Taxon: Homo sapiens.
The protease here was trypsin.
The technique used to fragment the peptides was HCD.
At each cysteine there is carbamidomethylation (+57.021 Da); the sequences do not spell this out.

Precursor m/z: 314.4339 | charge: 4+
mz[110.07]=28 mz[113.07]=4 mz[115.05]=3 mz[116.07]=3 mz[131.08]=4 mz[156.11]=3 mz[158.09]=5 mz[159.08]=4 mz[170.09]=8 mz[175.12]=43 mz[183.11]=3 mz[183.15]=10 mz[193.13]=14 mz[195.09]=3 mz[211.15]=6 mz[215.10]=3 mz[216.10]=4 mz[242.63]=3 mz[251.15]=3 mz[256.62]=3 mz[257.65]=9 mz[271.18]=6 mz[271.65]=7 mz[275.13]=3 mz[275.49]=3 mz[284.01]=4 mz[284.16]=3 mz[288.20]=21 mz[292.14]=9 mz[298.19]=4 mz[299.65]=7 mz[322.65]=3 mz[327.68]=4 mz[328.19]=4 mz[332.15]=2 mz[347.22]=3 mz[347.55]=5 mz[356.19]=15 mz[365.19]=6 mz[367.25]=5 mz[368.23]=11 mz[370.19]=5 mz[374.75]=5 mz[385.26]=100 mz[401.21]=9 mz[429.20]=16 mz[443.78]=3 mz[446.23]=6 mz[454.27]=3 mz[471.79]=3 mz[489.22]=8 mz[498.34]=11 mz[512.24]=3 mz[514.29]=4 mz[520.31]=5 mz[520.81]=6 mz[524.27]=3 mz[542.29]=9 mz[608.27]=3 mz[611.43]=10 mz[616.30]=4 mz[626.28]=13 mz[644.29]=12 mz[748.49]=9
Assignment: GGTPGHHLLPLR - very strong, 99%
Mods: none
Chemical formula: C56H91N19O14
Calculated monoisotopic mass: 1253.6993 Da
Precursor error: +5.7 ppm
Matched intensity: 73%
Backbone bonds with an ion: 9 of 11
Taxon: Homo sapiens
Stretches of unproven order: G5-H6
Peak identities: 110.07 Imm-H, 115.05 b2, 131.08 int(GT-CO), 158.09 y1-NH3, 159.08 int(GT), 175.12 y1, 183.15 int(LP-CO), 193.13 y3²⁺, 195.09 int(GH), 211.15 int(LP), 216.10 b3, 251.15 int(HL), 271.18 y2-NH3, 275.13 int(HH), 288.20 y2, 292.14 int(PGH), 322.65 b7²⁺, 332.15 int(GHH), 367.25 y3-H2O, 368.23 y3-NH3, 370.19 b8-H2O²⁺, 374.75 y6²⁺, 385.26 y3, 429.20 int(PGHH), 471.79 y8²⁺, 489.22 b6-H2O, 498.34 y4, 520.31 y9²⁺, 542.29 int(PGHHL), 611.43 y5, 616.30 a7, 626.28 b7-H2O, 644.29 b7, 748.49 y6